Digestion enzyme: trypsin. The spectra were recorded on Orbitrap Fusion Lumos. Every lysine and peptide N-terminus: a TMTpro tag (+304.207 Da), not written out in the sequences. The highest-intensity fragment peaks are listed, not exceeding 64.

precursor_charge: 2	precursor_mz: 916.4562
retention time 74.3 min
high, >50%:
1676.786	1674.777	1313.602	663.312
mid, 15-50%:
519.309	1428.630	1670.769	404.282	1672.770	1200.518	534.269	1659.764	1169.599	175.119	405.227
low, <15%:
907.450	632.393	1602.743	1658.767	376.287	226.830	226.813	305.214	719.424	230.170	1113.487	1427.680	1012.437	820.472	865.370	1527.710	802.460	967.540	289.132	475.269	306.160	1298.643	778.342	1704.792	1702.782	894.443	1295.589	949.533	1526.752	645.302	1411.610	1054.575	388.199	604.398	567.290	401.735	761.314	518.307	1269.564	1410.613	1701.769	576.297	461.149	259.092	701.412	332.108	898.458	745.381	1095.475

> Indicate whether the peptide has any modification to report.
Negative.

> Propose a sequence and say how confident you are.
VDLSTFSDEEVMR
Posterior probability: 0.99
Competing matches: none

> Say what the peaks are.
y1 +R at 175.119, y2 +M at 306.160, y3 +V at 405.227, y4 +E at 534.269, y5 +E at 663.312, y6 +D at 778.342, y7 +S at 865.370, y8 +F at 1012.437, y9 +T at 1113.487, y10 +S at 1200.518, y11 +L at 1313.602, y12 +D at 1428.630, b1 +V at 404.282, b2 +D at 519.309, b3 +L at 632.393, b4 +S at 719.424, b5 +T at 820.472, b6 +F at 967.540, b7 +S at 1054.575, b8 +D at 1169.599, b9 +E at 1298.643, b10 +E at 1427.680, b11 +V at 1526.752, y2-NH3 at 289.132, y3-NH3 at 388.199, y5-H2O at 645.302, y6-NH3 at 761.314, y9-H2O at 1095.475, y11-H2O at 1295.589, y12-H2O at 1410.613, y12-NH3 at 1411.610, b4-H2O at 701.412, b5-H2O at 802.460, b6-H2O at 949.533, a1 at 376.287, a3 at 604.398, p-H2O²⁺ at 907.450, internal EE at 259.092, internal SDE at 332.108, internal SDEE at 461.149, intact tag at 305.214

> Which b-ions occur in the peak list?
b1, b2, b3, b4, b5, b6, b7, b8, b9, b10 and b11.

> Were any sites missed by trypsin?
No, none.

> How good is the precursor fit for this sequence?
Theoretical m/z = 916.4570, thus error = -0.9 ppm.